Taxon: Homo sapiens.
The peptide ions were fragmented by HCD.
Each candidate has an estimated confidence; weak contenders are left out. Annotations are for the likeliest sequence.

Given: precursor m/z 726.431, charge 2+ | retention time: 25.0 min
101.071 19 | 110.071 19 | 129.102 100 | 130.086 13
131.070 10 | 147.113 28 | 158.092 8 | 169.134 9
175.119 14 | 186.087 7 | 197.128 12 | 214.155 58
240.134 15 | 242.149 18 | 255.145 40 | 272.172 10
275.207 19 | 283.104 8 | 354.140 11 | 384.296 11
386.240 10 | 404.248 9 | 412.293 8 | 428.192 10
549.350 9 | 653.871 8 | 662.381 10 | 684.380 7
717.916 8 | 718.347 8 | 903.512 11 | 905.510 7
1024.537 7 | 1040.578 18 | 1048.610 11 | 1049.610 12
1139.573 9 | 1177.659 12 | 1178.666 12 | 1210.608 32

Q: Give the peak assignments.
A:
y(1) +K: 147.113
y(2) +K: 275.207
y(3) +E: 404.248
y(8): 903.512
y(9) +H: 1040.578
y(12)^2+ +LGI: 662.381
b(4): 412.293
b(5) +H: 549.350
b(10): 1048.610
b(11) +E: 1177.659
y(1)-18: 129.102
y(1)-17: 130.086
y(3)-18: 386.240
y(12)-17^2+: 653.871
a(4): 384.296
p-17^2+: 717.916
imm H: 110.071
b(10) iso1: 1049.610
b(11) iso1: 1178.666

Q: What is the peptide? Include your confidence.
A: KLGIHSALLDEKK (0.99)

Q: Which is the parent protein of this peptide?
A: Glutaredoxin-related protein 5, mitochondrial (GLRX5, Q86SX6), residues 140 to 152.